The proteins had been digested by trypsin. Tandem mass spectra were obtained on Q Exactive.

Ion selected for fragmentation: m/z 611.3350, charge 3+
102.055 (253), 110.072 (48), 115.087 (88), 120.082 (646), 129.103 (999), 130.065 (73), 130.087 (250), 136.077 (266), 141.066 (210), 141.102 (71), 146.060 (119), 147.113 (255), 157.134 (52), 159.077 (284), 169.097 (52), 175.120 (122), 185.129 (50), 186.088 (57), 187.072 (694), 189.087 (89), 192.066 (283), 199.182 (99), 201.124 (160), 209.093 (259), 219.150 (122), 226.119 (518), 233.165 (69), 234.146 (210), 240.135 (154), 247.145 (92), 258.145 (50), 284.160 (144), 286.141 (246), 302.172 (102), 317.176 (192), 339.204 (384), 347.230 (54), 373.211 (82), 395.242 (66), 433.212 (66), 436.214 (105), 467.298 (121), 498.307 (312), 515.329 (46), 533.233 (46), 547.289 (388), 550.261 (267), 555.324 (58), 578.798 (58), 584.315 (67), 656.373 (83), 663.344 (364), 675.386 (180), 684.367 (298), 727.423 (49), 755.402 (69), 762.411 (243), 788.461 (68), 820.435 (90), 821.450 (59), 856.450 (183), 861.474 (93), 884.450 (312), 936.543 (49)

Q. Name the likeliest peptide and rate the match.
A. RIIDGEAEKGSLTDLSK - 99%

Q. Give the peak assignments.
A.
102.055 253 Imm-E
110.072 48 ?
115.087 88 ?
120.082 646 ?
129.103 999 y1-H2O
130.065 73 ?
130.087 250 y1-NH3
136.077 266 ?
141.066 210 ?
141.102 71 ?
146.060 119 ?
147.113 255 y1
157.134 52 ?
159.077 284 ?
169.097 52 ?
175.120 122 ?
185.129 50 ?
186.088 57 ?
187.072 694 ?
189.087 89 ?
192.066 283 ?
199.182 99 ?
201.124 160 ?
209.093 259 ?
219.150 122 ?
226.119 518 ?
233.165 69 ?
234.146 210 y2
240.135 154 ?
247.145 92 ?
258.145 50 ?
284.160 144 ?
286.141 246 ?
302.172 102 ?
317.176 192 ?
339.204 384 ?
347.230 54 y3
373.211 82 y7-H2O++
395.242 66 ?
433.212 66 ?
436.214 105 ?
467.298 121 ?
498.307 312 b4
515.329 46 ?
533.233 46 ?
547.289 388 ?
550.261 267 ?
555.324 58 b5
578.798 58 b11++
584.315 67 ?
656.373 83 a6
663.344 364 ?
675.386 180 ?
684.367 298 b6
727.423 49 ?
755.402 69 b7
762.411 243 ?
788.461 68 ?
820.435 90 y8
821.450 59 ?
856.450 183 a8
861.474 93 ?
884.450 312 b8
936.543 49 ?

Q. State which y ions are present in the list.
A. y1, y2, y3 and y8.

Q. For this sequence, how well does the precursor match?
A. Theoretical m/z = 611.3302, thus error = +7.9 ppm.

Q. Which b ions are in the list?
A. b4, b5, b6, b7, b8 and b11.